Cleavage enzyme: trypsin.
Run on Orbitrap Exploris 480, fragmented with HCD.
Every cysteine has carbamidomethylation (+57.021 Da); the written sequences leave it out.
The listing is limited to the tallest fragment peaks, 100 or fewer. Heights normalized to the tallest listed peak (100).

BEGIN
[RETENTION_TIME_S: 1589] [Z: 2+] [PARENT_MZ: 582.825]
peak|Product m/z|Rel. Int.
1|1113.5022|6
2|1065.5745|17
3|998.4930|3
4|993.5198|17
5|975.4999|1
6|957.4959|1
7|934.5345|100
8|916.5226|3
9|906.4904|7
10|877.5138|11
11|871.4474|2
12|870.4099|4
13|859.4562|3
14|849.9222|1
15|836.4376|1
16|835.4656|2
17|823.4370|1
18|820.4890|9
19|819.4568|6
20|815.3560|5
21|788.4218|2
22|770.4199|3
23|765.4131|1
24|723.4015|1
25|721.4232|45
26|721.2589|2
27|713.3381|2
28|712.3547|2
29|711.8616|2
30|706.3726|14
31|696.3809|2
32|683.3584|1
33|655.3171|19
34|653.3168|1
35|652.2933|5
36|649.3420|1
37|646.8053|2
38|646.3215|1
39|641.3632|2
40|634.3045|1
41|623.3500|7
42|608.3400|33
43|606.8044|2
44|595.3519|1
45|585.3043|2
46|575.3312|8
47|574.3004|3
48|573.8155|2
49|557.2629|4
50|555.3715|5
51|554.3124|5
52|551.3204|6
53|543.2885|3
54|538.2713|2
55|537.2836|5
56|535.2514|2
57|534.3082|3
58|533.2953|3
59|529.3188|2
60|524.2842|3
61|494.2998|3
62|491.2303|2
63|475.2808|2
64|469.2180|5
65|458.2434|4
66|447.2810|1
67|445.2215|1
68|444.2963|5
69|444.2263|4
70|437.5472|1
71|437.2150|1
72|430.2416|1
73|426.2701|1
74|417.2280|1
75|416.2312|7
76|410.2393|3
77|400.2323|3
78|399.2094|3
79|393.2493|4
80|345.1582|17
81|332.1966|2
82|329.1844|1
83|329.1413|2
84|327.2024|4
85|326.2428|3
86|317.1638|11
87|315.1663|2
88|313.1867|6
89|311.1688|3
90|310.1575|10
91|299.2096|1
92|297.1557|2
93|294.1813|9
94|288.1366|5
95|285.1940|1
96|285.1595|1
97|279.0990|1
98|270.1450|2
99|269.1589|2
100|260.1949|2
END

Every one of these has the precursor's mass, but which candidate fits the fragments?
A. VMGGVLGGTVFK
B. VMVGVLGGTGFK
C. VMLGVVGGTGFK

A, which is VMGGVLGGTVFK. b and y ion matches: 14 for A, 5 for B and 4 for C.

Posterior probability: 99%
Explained peaks:
y2: 294.1813
y3: 393.2493
y4: 494.2998
y5: 551.3204
y6: 608.3400
y7: 721.4232
y8: 820.4890
y9: 877.5138
y10: 934.5345
y11: 1065.5745
y11++: 533.2953
b3: 288.1366
b4: 345.1582
b5: 444.2263
y10-H2O: 916.5226
y11-H2O++: 524.2842
a4: 317.1638
a5: 416.2312
p-H2O++: 573.8155
GGTV internal: 315.1663
GGVL internal: 327.2024
LGGT internal: 329.1844